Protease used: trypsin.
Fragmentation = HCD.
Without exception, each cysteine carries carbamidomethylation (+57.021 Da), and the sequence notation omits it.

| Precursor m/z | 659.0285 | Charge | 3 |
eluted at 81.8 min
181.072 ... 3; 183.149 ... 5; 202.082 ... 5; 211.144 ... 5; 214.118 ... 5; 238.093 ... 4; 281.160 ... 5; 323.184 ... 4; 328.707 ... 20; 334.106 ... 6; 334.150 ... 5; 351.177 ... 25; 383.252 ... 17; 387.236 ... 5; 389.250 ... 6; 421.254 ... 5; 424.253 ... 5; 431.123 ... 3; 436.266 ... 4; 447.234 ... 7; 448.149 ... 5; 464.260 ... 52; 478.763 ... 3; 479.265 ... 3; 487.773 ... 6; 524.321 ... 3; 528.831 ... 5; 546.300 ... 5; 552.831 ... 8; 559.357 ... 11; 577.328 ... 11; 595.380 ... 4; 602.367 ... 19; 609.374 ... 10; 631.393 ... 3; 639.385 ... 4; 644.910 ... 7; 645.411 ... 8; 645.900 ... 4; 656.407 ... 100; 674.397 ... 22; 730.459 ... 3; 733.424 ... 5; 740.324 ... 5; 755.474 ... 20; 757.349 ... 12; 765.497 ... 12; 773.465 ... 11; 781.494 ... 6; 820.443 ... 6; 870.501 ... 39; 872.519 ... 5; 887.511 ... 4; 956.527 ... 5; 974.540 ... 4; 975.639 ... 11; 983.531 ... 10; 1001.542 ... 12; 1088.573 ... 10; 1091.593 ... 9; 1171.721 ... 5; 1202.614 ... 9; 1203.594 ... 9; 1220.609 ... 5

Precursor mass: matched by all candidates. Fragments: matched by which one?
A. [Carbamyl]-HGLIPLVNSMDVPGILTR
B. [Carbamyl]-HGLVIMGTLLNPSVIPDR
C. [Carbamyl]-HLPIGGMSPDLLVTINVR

Pick A, [Carbamyl]-HGLIPLVNSMDVPGILTR.

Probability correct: 0.99
Fragment annotation: 389.250 y3 | 559.357 y5 | 656.407 y6 | 328.707 y6^2+ | 755.474 y7 | 870.501 y8 | 1001.542 y9 | 1088.573 y10 | 1202.614 y11 | 181.072 b1 | 238.093 b2 | 351.177 b3 | 464.260 b4 | 281.160 b5^2+ | 674.397 b6 | 773.465 b7 | 387.236 b7^2+ | 887.511 b8 | 974.540 b9 | 487.773 b9^2+ | 1220.609 b11 | 639.385 y6-NH3 | 983.531 y9-H2O | 956.527 b9-H2O | 478.763 b9-H2O^2+ | 479.265 b9-NH3^2+ | 323.184 a3 | 436.266 a4 | 183.149 internal IP-CO | 202.082 internal NS | 211.144 internal IP | 214.118 internal VN | 334.106 internal SMD | 424.253 internal PLVN | 448.149 internal NSMD